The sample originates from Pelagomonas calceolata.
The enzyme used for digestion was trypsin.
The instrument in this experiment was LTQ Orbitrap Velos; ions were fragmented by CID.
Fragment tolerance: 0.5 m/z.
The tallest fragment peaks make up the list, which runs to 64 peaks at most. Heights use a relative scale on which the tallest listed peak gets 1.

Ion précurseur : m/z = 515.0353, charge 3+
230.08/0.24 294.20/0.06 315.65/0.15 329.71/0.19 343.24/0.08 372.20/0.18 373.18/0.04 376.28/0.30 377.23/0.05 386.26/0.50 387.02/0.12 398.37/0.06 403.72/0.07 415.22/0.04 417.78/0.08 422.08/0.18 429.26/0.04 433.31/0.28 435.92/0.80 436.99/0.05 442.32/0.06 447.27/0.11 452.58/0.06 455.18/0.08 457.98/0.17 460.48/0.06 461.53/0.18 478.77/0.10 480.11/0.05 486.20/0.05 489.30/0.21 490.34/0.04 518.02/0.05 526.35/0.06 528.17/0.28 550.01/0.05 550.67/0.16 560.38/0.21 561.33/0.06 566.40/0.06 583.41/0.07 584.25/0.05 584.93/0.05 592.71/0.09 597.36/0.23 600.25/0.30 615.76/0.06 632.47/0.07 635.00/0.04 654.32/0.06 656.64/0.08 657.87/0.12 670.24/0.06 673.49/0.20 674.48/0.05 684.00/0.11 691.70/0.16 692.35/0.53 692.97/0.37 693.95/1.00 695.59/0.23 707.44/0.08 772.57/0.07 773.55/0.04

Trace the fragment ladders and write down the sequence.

Precursor: m/z 515.0353; charge: 3+; neutral mass: 1542.084 Da.

y series | from C-terminus | start H2O + H+ (19.018):
y1 376.28: +357.26 = K(+229.16)
y2 489.30: +113.02 = L/I
y3 560.38: +71.08 = A
y4 673.49: +113.11 = L/I
y5 772.57: +99.08 = V
Difference between MH+ and the last y ion: 770.52 = a gap, left open

Combined: (770.52 Da)VLALK[TMT6plex]. These steps give only the mass of each gap. Read L as L or I.

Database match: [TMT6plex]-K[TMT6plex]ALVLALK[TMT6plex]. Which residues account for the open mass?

[TMT6plex]-K[TMT6plex]AL weighs 770.542, for the gap of 770.52.
Total: 1542.084 Da calculated, 1542.084 Da from the precursor.

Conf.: confident, 99%
Ions assigned: b4^2 435.92; b3^2 386.26; y1 376.28; b6^2 528.17; y3 560.38; y2 489.30; y4 673.49; b2^2 329.71; y7^2 478.77; y5 772.57; y3 isotope 561.33; y4 isotope 674.48; y1 isotope 377.23; y2 isotope 490.34; y5 isotope 773.55